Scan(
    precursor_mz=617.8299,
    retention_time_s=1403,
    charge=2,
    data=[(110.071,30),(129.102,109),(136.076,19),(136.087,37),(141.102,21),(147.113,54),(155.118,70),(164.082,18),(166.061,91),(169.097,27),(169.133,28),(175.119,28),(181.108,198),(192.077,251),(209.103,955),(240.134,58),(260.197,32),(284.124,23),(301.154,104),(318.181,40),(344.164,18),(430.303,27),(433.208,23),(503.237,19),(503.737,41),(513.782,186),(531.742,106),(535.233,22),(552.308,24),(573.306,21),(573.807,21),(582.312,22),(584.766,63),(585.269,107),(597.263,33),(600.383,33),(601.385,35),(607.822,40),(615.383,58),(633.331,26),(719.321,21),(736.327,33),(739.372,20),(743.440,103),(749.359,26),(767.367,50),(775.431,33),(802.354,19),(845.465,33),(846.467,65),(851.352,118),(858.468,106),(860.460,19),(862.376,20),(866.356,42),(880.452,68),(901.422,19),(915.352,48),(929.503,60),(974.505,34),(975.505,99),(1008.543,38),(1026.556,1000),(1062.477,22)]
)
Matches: {"AHPADGAGQGLIK": "almost certain"}
Formula: C53H87N17O17; Matched intensity: 60%; Bonds covered: 10 of 12; Precursor neutral mass: 1233.645 Da
Fragment ions: 110.07 is imm. H | 129.10 is y1-H2O | 141.10 is int(PA-CO) | 147.11 is y1 | 169.10 is int(PA) | 181.11 is a2 | 209.10 is b2 | 260.20 is y2 | 284.12 is int(PAD) | 430.30 is y4 | 513.78 is y11^2 | 573.31 is y12-H2O^2 | 573.81 is y12-H2O^2 13C | 582.31 is y12^2 | 615.38 is y6 | 743.44 is y8 | 858.47 is y9 | 862.38 is b10 | 929.50 is y10 | 1008.54 is y11-H2O | 1026.56 is y11

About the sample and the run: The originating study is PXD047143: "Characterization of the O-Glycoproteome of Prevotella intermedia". Sample source (organism): Prevotella intermedia ATCC 25611 = DSM 20706. Recorded for this sample: strain: ATCC 25611. Digestion of the proteins employed trypsin. The instrument used was Orbitrap Fusion Lumos.